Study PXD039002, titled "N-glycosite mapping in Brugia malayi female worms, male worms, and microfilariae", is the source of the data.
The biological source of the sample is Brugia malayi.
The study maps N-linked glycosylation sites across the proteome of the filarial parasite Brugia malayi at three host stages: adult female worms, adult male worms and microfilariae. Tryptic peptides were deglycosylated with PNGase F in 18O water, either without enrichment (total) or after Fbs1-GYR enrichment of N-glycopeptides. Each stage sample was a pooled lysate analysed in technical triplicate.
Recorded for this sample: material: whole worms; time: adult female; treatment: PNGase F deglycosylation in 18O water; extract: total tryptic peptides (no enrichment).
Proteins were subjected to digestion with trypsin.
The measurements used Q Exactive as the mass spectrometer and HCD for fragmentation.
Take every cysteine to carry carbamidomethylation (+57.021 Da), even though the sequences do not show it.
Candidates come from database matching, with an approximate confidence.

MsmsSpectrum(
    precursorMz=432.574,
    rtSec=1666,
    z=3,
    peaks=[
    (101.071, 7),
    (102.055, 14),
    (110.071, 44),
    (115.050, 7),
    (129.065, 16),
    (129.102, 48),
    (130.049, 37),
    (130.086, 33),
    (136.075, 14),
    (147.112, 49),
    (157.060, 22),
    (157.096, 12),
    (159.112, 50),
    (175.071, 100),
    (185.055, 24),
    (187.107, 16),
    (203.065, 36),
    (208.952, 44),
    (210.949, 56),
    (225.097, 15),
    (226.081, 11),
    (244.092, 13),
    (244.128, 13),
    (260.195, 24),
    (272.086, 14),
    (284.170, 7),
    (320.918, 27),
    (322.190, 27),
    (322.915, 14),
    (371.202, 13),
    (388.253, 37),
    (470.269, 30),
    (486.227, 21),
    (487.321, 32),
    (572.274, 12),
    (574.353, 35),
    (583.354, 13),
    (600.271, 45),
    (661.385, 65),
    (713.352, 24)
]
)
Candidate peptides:
  RAEENLIVSHK - near certain
Elemental formula: C55H94N18O18
Calculated monoisotopic mass: 1294.6993 Da
Bonds covered: 7 of 10
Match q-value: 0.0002
Protein: Glutamate--cysteine ligase (bma-gcs-1, A0A158T1F1)
Residues: 639-649
Observed mass: 1294.700 Da
Order not fixed by the main ion series: R1-E4
Explained peaks:
ion	m/z
Imm-E	102.055
Imm-H	110.071
y1-H2O+	129.102
y1-NH3+	130.086
y1+	147.112
y2+	284.170
y3+	371.202
y4+	470.269
b4+	486.227
a5+	572.274
y5+	583.354
b5+	600.271
b6+	713.352
Likely co-fragmented peptide: DSSSVGALK [z=2] - b2+ 203.065, y2+ 260.195, y4+ 388.253, y5+ 487.321, y6+ 574.353, y7+ 661.385